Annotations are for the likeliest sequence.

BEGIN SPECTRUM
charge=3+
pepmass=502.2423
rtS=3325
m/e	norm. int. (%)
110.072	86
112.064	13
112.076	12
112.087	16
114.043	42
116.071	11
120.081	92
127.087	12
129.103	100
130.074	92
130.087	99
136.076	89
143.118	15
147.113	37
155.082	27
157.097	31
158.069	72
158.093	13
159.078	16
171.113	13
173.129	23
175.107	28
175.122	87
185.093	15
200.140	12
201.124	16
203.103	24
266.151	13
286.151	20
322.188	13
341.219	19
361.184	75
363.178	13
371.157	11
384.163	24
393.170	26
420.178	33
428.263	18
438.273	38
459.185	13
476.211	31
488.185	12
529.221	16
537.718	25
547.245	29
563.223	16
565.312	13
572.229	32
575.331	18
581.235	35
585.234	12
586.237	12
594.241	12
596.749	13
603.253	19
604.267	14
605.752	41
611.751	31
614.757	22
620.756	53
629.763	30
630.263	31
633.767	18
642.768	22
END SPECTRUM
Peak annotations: 129.103 y1-18, 130.087 y1-17, 120.081 immonium F, 136.076 immonium Y, 438.273 y4, 147.113 y1, 341.219 y3, 171.113 y3(2+)
Best match: VC[Carbamidomethyl]EDGPVFYPPPK (0.85)
Modified residues: carbamidomethylation on C2 | Molecular formula: C70H101N15O20S | Calculated mass: 1503.7068 Da | Precursor error: -1.1 ppm | Matched intensity: 25% | Backbone bonds with an ion: 3 of 12 | Protein match: Ribonuclease T2 (RNASET2, O00584) | Observed mass: 1503.705 Da

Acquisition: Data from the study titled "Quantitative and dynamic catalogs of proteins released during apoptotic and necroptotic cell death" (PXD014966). Sample source (organism): Homo sapiens. The sample: treatment: vehicle (DMSO); time: 7 h; method: label-free. Digestion of the proteins employed trypsin. The fragments were produced by HCD.